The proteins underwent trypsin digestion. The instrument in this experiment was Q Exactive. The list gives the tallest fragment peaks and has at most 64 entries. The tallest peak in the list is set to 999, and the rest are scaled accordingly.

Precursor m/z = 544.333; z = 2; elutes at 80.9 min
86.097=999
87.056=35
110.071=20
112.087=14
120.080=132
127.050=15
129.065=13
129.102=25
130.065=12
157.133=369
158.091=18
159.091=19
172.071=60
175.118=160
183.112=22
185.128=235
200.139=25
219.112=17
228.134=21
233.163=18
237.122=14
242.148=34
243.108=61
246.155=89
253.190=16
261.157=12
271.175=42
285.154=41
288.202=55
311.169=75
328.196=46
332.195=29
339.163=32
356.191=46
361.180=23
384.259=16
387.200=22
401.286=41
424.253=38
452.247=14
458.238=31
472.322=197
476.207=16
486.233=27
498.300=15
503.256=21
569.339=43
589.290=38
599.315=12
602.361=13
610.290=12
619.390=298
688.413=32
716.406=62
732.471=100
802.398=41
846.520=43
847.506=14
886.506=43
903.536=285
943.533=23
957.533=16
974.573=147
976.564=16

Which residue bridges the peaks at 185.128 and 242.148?
The gap amounts to 57.020; the matching residue is glycine (G) at residue mass 57.021.

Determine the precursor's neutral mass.
It comes to 1086.651 Da, via (m/z − 1.00728) × 2.

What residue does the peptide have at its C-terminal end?
Arginine, written R.

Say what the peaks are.
175.118 y(1) | 288.202 y(2) | 401.286 y(3) | 472.322 y(4) | 619.390 y(5) | 732.471 y(6) | 846.520 y(7) | 903.536 y(8) | 974.573 y(9) | 185.128 b(2) | 242.148 b(3) | 356.191 b(4) | 158.091 y(1)-NH3 | 271.175 y(2)-NH3 | 384.259 y(3)-NH3 | 602.361 y(5)-NH3 | 886.506 y(8)-NH3 | 339.163 b(4)-NH3 | 452.247 b(5)-NH3 | 599.315 b(6)-NH3 | 157.133 a(2) | 328.196 a(4) | 129.065 internal AG | 172.071 internal GN | 200.139 internal NL-CO | 219.112 internal FA | 228.134 internal NL | 233.163 internal LF-CO | 243.108 internal AGN | 261.157 internal LF | 285.154 internal GNL | 332.195 internal LFA | 86.097 immonium L/I | 87.056 immonium N | 112.087 immonium R-NH3 | 120.080 immonium F

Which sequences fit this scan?
LAGNLFAILR (confidence 99%)

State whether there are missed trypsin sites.
Missed sites: 0.

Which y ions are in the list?
y1, y2, y3, y4, y5, y6, y7, y8 and y9.

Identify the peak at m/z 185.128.
The peak at m/z 185.128 is the ion b(2), which here means the first 2 residues (LA), charge 1+.

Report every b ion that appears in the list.
b2, b3 and b4.